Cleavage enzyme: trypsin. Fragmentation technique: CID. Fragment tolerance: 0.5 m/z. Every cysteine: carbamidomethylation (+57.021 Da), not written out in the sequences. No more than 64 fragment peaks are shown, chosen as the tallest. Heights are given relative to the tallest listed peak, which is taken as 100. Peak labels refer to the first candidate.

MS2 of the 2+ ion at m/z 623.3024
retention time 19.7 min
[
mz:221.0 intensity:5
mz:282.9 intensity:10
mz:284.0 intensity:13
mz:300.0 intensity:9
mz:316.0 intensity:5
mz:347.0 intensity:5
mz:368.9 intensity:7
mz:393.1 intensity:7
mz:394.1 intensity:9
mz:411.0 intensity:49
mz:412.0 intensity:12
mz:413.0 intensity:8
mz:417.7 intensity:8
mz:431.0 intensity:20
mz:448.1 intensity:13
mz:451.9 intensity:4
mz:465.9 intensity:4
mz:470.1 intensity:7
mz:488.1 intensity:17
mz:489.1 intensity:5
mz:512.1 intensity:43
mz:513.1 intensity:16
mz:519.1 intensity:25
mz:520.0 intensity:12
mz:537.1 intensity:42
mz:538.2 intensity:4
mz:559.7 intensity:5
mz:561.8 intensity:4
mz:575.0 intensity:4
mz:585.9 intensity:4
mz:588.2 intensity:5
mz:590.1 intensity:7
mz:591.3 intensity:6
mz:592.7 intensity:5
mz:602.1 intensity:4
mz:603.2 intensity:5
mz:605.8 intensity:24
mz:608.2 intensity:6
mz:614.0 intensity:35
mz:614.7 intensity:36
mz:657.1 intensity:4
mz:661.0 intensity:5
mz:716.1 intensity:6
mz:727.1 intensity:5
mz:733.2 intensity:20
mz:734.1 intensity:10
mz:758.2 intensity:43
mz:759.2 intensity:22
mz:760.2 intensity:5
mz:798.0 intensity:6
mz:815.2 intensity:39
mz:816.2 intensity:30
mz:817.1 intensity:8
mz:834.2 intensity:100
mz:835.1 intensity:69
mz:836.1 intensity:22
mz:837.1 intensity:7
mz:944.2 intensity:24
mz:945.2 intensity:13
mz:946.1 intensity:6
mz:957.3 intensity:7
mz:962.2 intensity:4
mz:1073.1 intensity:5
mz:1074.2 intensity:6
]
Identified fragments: y8 = 758.2 | y11++ = 537.1 | y9 = 815.2 | prec-H2O++ = 614.0 | y5 = 519.1 | y10 = 944.2 | y8 isotope = 759.2 | b4 = 431.0 | b5 = 488.1 | b3-H2O = 284.0 | y4 = 448.1 | y10 isotope = 945.2 | b5-H2O = 470.1 | y6 = 590.1 | b5 isotope = 489.1 | b8 = 727.1 | y3 = 347.0
Sequence: ATEEGPAAATEAK, 99%
Mass error: +1.4 ppm; Matched intensity: 34%; Cleavages seen: 8 of 12